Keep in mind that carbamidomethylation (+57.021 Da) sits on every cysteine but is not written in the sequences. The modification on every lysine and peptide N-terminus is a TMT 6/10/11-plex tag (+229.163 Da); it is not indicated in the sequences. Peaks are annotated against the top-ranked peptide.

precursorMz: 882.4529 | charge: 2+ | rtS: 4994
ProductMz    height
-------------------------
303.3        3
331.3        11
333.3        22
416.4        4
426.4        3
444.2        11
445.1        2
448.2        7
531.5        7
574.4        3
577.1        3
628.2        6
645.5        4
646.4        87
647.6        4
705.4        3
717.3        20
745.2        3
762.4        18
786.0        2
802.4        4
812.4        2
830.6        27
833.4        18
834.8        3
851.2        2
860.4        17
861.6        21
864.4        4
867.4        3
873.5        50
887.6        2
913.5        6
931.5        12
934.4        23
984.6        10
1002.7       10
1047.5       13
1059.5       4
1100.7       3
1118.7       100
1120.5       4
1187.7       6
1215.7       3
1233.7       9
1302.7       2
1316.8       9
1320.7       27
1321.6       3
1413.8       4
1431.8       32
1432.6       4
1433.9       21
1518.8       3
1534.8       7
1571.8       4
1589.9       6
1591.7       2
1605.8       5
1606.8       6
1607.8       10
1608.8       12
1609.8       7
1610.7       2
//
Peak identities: 303.3 -> a1; 331.3 -> b1; 333.3 -> y3; 416.4 -> a2; 426.4 -> b2-H2O; 444.2 -> b2; 445.1 -> b2 13C; 448.2 -> y4; 531.5 -> b3; 646.4 -> b4; 647.6 -> b4 13C; 705.4 -> y6; 717.3 -> b5 or y14(2+); 762.4 -> y7; 812.4 -> b6-H2O; 830.6 -> b6; 833.4 -> y8; 873.5 -> prec-H2O(2+); 913.5 -> b7-H2O; 931.5 -> b7; 934.4 -> y9; 984.6 -> b8-H2O; 1002.7 -> b8; 1047.5 -> y10; 1059.5 -> b9; 1100.7 -> y11-H2O; 1118.7 -> y11; 1187.7 -> b10; 1215.7 -> y12-H2O; 1233.7 -> y12; 1302.7 -> y13-H2O; 1316.8 -> b11; 1320.7 -> y13; 1321.6 -> y13 13C; 1413.8 -> b12-H2O; 1431.8 -> b12; 1432.6 -> b12 13C; 1433.9 -> y14; 1518.8 -> b13; 1571.8 -> b14-H2O; 1589.9 -> b14
Proposed sequence: TISDALTAGQEDSAR (confidence 0.99)
PTMs: only the fixed ones; Elemental formula: C69[13C]4H123N20[15N]O29; Theoretical neutral mass: 1762.8900 Da; Precursor error: +0.7 ppm; Backbone bonds with an ion: 14 of 14; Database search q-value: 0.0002; Organism: Paratrimastix pyriformis; Measured neutral mass: 1762.891 Da

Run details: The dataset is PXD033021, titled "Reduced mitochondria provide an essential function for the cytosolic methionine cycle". Sample organism: Paratrimastix pyriformis. Digestion was done with trypsin. The peptide ions were fragmented by CID; the mass spectrometer was Orbitrap Fusion. Fragment m/z values are accurate only to about 0.5.